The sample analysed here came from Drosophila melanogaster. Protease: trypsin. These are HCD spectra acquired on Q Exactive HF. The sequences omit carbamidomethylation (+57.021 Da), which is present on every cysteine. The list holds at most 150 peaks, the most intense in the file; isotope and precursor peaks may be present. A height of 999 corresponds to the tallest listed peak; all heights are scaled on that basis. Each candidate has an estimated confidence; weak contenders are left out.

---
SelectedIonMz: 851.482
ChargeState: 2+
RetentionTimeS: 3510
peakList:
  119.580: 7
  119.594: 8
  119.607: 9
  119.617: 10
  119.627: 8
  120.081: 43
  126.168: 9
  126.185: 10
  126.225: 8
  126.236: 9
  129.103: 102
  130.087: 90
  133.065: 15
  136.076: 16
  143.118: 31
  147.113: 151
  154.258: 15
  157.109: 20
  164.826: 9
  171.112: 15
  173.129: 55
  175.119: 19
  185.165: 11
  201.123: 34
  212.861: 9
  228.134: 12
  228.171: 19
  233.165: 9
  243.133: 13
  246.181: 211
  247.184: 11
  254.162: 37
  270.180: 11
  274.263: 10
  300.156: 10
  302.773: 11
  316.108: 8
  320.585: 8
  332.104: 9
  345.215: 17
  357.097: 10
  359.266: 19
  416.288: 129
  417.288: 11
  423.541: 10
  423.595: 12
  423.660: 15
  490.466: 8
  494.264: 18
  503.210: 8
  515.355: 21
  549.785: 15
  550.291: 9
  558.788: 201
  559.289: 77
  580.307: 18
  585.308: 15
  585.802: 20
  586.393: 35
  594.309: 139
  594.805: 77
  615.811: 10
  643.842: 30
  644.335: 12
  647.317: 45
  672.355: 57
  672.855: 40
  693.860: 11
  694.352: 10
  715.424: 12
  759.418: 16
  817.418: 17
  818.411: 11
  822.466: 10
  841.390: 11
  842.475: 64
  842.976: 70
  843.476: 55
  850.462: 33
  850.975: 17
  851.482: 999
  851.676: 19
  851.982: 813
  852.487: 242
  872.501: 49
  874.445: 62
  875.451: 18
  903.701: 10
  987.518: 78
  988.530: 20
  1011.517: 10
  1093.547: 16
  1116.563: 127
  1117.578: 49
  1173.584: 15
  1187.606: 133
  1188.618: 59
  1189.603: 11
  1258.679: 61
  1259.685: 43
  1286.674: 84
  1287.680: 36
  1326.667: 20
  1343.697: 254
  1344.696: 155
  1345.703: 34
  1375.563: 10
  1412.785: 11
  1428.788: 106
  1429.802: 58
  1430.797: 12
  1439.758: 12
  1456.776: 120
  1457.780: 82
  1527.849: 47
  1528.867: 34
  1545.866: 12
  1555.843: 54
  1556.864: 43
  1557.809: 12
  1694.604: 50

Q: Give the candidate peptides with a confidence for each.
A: RPYTEGLGLEAVGIVK
How sure: secure

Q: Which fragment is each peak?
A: 147.113 (y1 +K), 246.181 (y2 +V), 359.266 (y3 +I), 416.288 (y4 +G), 515.355 (y5 +V), 586.393 (y6 +A), 715.424 (y7 +E), 1545.866 (y15), 254.162 (b2 +RP), 647.317 (b5 +YTE), 817.418 (b7 +GL), 874.445 (b8 +G), 987.518 (b9 +L), 494.264 (b9 2+), 1116.563 (b10 +E), 558.788 (b10 2+), 1187.606 (b11 +A), 594.309 (b11 2+), 1286.674 (b12 +V), 643.842 (b12 2+), 1343.697 (b13 +G), 672.355 (b13 2+), 1456.776 (b14 +I), 1555.843 (b15 +V), 129.103 (y1-H2O), 130.087 (y1-NH3), 228.171 (y2-H2O), 1527.849 (y15-H2O), 549.785 (b10-H2O 2+), 585.308 (b11-H2O 2+), 585.802 (b11-NH3 2+), 1326.667 (b13-NH3), 1439.758 (b14-NH3), 1258.679 (a12), 1428.788 (a14), 842.475 (precursor-H2O 2+), 851.482 (precursor 2+), 143.118 (internal GL-CO), 171.112 (internal GL), 228.134 (internal GLG), 243.133 (internal LE), 270.180 (internal VGI), 300.156 (internal EGL), 136.076 (Y immonium), 247.184 (y2 13C), 417.288 (y4 13C), 550.291 (b10-H2O 2+ 13C), 559.289 (b10 2+ 13C), 672.855 (b13 2+ 13C), 842.976 (precursor-H2O 2+ 13C), 843.476 (precursor-H2O 2+ 13C2), 851.982 (precursor 2+ 13C), 852.487 (precursor 2+ 13C2), 875.451 (b8 13C), 988.530 (b9 13C), 1188.618 (b11 13C), 1259.685 (a12 13C), 1287.680 (b12 13C), 1344.696 (b13 13C), 1345.703 (b13 13C2), 1429.802 (a14 13C), 1430.797 (a14 13C2), 1457.780 (b14 13C)